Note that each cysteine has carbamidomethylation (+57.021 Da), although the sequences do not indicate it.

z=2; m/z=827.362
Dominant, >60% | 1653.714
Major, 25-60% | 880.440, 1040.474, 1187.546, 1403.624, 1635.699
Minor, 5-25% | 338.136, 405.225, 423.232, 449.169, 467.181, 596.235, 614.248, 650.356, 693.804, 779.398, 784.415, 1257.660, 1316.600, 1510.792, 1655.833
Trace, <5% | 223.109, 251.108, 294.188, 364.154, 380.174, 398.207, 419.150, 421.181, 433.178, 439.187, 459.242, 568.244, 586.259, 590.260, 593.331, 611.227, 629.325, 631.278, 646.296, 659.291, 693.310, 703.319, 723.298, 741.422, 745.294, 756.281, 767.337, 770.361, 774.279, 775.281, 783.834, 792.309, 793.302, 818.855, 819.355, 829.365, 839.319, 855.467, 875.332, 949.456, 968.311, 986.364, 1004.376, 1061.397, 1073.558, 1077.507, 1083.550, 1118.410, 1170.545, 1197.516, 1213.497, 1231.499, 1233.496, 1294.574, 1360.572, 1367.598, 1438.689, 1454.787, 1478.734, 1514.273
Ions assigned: 1653.714 (precursor), 1187.546 (y10), 1040.474 (y9), 1403.624 (y12), 880.440 (y8), 650.356 (y6), 779.398 (y7), 467.181 (b4), 449.169 (b4-H2O), 1316.600 (y11), 423.232 (y3), 338.136 (b3), 614.248 (b5), 596.235 (b5-H2O), 693.804 (y12-NH3 2+), 593.331 (y5), 986.364 (b8-H2O), 1004.376 (b8), 223.109 (a2), 693.310 (y12-H2O 2+), 1231.499 (b11), 774.279 (b6), 1118.410 (b10), 439.187 (a4), 1213.497 (b11-H2O), 875.332 (b7), 364.154 (int(SEF)), 818.855 (precursor-NH3 2+), 783.834 (y13 2+), 1061.397 (b9)
Candidate: SYSEFCTEGGIEFK
Assignment confidence: almost certain
Calculated mass: 1652.7028 Da | Bonds covered: 11 of 13

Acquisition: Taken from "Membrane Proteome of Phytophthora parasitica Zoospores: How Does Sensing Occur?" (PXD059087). The material is from Phytophthora nicotianae. The sample: material: zoospore flagella membrane fraction; time: zoospore stage; medium: V8 liquid medium, then 2% water agar for 7 days, zoospores released in water; extract: membrane-enriched (Mem-PER), SDS-PAGE gel band in-gel tryptic digest. Proteins were proteolysed with trypsin. Run on timsTOF Pro.